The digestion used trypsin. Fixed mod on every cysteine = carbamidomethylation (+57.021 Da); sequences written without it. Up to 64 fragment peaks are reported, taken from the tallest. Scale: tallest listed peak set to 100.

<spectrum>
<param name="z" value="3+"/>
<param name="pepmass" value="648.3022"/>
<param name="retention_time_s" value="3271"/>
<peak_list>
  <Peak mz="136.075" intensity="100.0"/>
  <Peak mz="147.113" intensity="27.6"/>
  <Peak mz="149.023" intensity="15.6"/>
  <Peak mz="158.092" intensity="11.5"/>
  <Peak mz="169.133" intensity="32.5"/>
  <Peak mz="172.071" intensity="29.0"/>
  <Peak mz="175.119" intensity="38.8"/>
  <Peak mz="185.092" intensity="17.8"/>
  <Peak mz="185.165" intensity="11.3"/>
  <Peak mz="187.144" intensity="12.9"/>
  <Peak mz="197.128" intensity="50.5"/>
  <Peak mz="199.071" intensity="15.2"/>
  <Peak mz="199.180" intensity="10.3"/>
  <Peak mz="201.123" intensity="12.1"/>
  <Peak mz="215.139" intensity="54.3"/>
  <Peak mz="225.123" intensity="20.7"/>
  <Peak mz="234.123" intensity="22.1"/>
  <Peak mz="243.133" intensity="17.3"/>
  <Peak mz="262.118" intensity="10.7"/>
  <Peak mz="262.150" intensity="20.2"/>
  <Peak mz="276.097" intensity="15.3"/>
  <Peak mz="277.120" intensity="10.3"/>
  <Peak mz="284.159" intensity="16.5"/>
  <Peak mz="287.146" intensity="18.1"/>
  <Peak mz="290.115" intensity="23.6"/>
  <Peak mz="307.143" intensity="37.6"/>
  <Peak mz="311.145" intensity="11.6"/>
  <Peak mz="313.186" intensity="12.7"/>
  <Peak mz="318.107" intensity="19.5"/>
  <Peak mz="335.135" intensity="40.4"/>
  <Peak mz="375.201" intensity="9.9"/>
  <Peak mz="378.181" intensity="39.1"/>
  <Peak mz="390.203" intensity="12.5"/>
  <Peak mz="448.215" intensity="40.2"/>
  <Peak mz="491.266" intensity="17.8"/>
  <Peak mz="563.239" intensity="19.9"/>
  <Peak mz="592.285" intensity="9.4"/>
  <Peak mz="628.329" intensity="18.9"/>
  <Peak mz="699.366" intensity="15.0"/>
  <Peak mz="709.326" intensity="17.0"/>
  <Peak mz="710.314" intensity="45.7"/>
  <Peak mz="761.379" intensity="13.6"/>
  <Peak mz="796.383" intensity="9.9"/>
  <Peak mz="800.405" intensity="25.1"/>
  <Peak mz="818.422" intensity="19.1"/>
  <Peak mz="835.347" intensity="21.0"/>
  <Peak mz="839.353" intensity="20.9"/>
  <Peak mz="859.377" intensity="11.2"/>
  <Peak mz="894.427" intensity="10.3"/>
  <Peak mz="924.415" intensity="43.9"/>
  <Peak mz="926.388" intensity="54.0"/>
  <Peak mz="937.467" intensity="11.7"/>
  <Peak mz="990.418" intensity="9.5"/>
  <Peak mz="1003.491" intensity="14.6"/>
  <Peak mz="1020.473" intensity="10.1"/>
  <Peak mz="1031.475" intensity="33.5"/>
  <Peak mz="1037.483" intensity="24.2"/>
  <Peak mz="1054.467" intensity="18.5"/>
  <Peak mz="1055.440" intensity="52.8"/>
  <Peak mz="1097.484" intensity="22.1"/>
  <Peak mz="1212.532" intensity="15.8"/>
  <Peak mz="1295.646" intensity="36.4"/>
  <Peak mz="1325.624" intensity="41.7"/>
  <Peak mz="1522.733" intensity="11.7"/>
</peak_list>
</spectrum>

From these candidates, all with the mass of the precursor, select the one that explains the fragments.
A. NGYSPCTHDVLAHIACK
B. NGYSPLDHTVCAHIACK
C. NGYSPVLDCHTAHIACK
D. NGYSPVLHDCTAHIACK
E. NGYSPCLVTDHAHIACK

Best fit: C
Series b and y, matched ions: 9 for A, 10 for B, 14 for C, 12 for D and 9 for E.

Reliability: 99%
Identified fragments: Y immonium (136.075), y11 (1325.624), b3 (335.135), y3 (378.181), y2 (307.143), b2 (172.071), y1 (147.113), y7 (800.405), y2-NH3 (290.115), y9 (1097.484), b10-H2O^2 (563.239), b3-NH3 (318.107), y5 (628.329), y4 (491.266), int. SPV (284.159), y10 (1212.532), y6 (699.366), y13^2 (761.379), y8 (937.467), y14-NH3^2 (796.383)